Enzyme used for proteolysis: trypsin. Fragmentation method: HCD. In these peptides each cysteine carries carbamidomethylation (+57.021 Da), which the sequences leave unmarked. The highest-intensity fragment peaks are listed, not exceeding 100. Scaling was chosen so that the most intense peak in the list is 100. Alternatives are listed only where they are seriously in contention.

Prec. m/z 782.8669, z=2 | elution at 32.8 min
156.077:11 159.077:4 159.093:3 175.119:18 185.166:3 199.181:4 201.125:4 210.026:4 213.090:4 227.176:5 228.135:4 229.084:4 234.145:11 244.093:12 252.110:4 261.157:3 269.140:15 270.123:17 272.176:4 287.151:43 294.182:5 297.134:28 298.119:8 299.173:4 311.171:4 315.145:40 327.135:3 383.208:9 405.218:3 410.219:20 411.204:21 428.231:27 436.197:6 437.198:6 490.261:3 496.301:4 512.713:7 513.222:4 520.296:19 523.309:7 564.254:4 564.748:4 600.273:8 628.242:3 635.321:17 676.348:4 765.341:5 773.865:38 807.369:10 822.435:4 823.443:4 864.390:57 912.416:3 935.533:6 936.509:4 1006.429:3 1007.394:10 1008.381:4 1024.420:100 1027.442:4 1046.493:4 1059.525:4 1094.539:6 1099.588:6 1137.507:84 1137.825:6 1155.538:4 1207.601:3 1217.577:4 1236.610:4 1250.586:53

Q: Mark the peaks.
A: [(159.093, "immonium W"), (175.119, "y1"), (199.181, "II-CO internal"), (227.176, "II internal"), (287.151, "a2"), (297.134, "b2-H2O"), (298.119, "b2-NH3"), (315.145, "b2"), (410.219, "b3-H2O"), (411.204, "b3-NH3"), (428.231, "b3"), (512.713, "y9^2"), (520.296, "y4"), (523.309, "b4-H2O"), (635.321, "y5"), (773.865, "prec-H2O^2"), (807.369, "y7"), (864.390, "y8"), (912.416, "b8-H2O"), (1007.394, "y9-NH3"), (1024.420, "y9"), (1027.442, "b9-H2O"), (1137.507, "y10"), (1250.586, "y11")]

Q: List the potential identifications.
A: QWIICGGDDMTIR
Estimated probability: 0.99

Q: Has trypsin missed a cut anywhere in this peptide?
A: None present.

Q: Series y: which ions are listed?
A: y1, y4, y5, y7, y8, y9, y10 and y11.

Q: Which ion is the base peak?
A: m/z 1024.420, ion y9, the last 9 residues (CGGDDMTIR), charge 1+.